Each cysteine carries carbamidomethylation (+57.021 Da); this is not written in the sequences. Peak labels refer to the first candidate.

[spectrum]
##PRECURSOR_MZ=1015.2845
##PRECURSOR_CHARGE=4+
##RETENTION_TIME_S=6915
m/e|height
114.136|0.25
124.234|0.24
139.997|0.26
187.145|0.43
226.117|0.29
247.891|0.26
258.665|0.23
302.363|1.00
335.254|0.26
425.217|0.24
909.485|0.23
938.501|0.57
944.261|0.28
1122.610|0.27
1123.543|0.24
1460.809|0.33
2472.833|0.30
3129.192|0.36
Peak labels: y3 +YSR = 425.217; y8 = 938.501; y10 +AL = 1122.610; y13 +PQL = 1460.809; a2 = 187.145
Proposed peptide: TLNPSFSEKGEFTGVAVASFLQSVTPQLALGLETLYSR
Est. probability: 0.60
Also possible: another sequence or form [0.40]
Observed mass: 4057.109 Da

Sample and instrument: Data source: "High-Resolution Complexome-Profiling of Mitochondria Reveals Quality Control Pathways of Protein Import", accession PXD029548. Origin (species): Saccharomyces cerevisiae. Experimental condition: material: isolated mitochondria; extract: digitonin-solubilised protein complexes, blue native gel slice; fraction: gel slice 113. The proteins had been digested by trypsin. Instrument | Orbitrap Exploris 480.